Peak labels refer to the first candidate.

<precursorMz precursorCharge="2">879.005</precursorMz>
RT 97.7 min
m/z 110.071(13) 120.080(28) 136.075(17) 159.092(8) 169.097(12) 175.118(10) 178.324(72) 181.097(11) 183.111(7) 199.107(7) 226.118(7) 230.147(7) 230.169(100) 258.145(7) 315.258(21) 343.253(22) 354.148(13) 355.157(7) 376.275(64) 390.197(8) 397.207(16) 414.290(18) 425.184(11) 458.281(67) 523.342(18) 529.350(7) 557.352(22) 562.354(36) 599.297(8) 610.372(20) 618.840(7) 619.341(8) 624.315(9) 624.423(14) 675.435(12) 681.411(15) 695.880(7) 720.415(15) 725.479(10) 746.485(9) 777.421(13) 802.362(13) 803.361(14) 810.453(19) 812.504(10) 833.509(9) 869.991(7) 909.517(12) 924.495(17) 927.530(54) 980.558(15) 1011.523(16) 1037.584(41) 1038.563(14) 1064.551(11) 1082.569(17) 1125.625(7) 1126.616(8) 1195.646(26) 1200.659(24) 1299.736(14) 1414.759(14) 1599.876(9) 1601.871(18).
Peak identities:
* 120.080 = immonium F
* 136.075 = immonium Y
* 159.092 = immonium W
* 230.169 = whole tag
* 315.258 = a1
* 343.253 = b1
* 376.275 = y1
* 458.281 = b2
* 529.350 = a3
* 557.352 = b3
* 562.354 = y2
* 675.435 = y3
* 720.415 = b4
* 746.485 = y4
* 777.421 = b5
* 833.509 = y5
* 869.991 = parent-H2O++
* 924.495 = b6
* 980.558 = y6
* 1011.523 = b7
* 1037.584 = y7
* 1064.551 = b8-H2O
* 1082.569 = b8
* 1195.646 = b9
* 1200.659 = y8
* 1299.736 = y9
* 1414.759 = y10
Top hit: [TMT6plex]-IDVYGFSALWK[TMT6plex] - almost certain, 99%
Mods: a TMT 6/10/11-plex tag on the N-terminus and a TMT 6/10/11-plex tag on K11 | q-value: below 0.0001 | Neutral mass: 1755.995 Da | Residues the ladder does not order: none
Probable co-eluting peptide: [TMT6plex]-LAPITSDPTEATAVGAVEASFK[TMT6plex] [z=3] - b2 414.290, y2 523.342, y3 610.372, b4 624.423, y4 681.411, b5 725.479, y5 810.453, b6 812.504, y6 909.517, b7 927.530

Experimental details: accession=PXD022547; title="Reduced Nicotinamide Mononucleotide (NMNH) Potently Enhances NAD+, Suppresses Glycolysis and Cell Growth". Sample source (organism): Homo sapiens. Sample details: material: cultured cells. Protease: trypsin. Instrument: Orbitrap Fusion Lumos; fragmentation: HCD.